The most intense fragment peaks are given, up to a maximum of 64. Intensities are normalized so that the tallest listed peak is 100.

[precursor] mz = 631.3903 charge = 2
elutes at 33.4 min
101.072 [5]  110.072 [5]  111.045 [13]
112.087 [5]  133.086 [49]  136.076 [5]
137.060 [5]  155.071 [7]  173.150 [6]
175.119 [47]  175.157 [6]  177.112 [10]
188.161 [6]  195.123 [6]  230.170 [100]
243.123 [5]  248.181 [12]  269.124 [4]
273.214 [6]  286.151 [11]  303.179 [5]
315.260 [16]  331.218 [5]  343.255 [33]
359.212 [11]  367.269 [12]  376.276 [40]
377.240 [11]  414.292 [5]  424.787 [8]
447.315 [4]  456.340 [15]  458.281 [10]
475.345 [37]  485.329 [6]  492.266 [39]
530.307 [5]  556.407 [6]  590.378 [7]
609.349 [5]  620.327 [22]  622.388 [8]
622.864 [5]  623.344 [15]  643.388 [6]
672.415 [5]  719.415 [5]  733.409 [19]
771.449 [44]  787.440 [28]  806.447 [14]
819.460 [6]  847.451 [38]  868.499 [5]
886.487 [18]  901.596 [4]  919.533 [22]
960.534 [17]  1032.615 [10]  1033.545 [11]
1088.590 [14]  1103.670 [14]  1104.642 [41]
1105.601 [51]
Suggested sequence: [+229.1629]-LLSEDVK[+229.1629], 50%; alternatively [+229.1629]-LISEDVK[+229.1629], 50%
The I/L forms fit the peaks equally well.
Measured neutral mass: 1260.766 Da
Fragment matches for the leading candidate: 230.170 is whole tag, 376.276 is y1, 475.345 is y2, 343.255 is b1, 787.440 is b5, 919.533 is y6, 315.260 is a1, 456.340 is b2, 806.447 is y5, 622.388 is parent-H2O^2, 590.378 is y3, 672.415 is b4, 868.499 is b6-H2O, 719.415 is y4
Likely co-fragmented peptide: [+229.1629]-FDQLNIQR (2+, m/z 631.85): 175.119 is y1, 303.179 is y2, 492.266 is b2, 530.307 is y4, 620.327 is b3, 643.388 is y5, 733.409 is b4, 771.449 is y6, 847.451 is b5, 960.534 is b6, 1088.590 is b7

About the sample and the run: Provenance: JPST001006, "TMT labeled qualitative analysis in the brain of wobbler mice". The biological material was derived from Mus musculus. Conditions of this sample: material: brain; tmt mix: wobbler and wild type; fraction: 12. Proteolysis was carried out with trypsin. Which instrument? Q Exactive.